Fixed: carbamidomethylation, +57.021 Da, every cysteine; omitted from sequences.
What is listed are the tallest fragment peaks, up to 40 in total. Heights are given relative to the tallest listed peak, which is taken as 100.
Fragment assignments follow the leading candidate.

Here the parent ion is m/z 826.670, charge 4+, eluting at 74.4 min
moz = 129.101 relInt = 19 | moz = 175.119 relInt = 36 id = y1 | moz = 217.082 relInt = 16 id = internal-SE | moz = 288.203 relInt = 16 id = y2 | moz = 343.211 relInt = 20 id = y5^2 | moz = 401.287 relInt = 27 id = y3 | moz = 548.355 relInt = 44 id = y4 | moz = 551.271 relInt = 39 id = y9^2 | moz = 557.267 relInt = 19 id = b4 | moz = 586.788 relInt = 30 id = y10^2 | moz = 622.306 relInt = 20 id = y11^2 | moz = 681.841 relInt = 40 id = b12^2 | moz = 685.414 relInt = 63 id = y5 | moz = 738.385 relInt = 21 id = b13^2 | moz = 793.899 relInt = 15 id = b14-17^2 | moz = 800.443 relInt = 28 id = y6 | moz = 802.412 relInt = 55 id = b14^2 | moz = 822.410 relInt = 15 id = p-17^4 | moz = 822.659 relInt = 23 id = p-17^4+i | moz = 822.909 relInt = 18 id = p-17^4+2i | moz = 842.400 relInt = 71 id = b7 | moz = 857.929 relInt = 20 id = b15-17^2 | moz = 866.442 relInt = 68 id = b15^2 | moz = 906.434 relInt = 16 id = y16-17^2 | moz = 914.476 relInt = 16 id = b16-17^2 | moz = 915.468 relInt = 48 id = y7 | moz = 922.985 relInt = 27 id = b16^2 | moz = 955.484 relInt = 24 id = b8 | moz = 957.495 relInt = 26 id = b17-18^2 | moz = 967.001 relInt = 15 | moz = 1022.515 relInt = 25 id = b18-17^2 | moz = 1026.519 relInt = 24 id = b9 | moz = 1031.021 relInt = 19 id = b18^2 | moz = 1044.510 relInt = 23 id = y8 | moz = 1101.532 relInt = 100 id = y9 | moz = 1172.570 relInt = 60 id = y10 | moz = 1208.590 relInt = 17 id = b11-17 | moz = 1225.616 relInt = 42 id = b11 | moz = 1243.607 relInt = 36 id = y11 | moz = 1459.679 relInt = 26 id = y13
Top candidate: [+43.0058]-RVEELGDLAQAHIQQLSEAAGEDDHFLIR (99%)
Modified residues: carbamylation on the N-terminus
Explained intensity: 97%
Bonds covered: 21 of 28
Protein: RAB7A-interacting MON1-CCZ1 complex subunit 1 (RIMOC1, A6NDU8)
Residues: 11-39
Observed mass: 3302.651 Da

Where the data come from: This sample is of Homo sapiens origin. The proteins had been digested by trypsin. Peptides were fragmented with HCD.